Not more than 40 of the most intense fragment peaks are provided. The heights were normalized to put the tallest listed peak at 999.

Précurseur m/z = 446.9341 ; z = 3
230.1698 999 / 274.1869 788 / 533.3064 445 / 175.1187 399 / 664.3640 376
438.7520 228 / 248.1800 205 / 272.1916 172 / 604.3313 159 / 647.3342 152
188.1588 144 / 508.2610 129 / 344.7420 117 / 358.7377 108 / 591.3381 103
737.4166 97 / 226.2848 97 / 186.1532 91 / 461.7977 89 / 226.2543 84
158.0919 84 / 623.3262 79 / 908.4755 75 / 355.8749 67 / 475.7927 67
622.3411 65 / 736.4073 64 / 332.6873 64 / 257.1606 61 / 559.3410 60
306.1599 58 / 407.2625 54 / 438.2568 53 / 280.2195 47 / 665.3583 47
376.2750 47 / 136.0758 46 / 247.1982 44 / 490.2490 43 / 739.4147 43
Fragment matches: 175.1187 -> y_1; 274.1869 -> y_2; 623.3262 -> y_5; 358.7377 -> b_2 2+; 407.2625 -> b_3 2+; 475.7927 -> b_4 2+; 533.3064 -> b_5 2+; 158.0919 -> y_1-NH3; 257.1606 -> y_2-NH3; 508.2610 -> y_4-H2O; 230.1698 -> tag ion
Assignment: (+229.16)-K(+229.16)EPHDVR
Match confidence: fairly high
Mods: a TMT 6/10/11-plex tag on the N-terminus and a TMT 6/10/11-plex tag on K1
Formula: C53[13C]8H101N15[15N]2O16
Error: -1.2 ppm
Matched intensity: 52%
Bond coverage: 5 of 6
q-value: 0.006
Order not shown by the fragments: K1-E2

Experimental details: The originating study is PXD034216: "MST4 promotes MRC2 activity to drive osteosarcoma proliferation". The material is from Homo sapiens. Conditions of this sample: strain: SaOS-2; material: osteosarcoma cells; tmt mix: MST4 overexpression and empty vector control, three replicates each. Proteins were cut into peptides with trypsin. MS instrument: Orbitrap Fusion | fragmentation: HCD.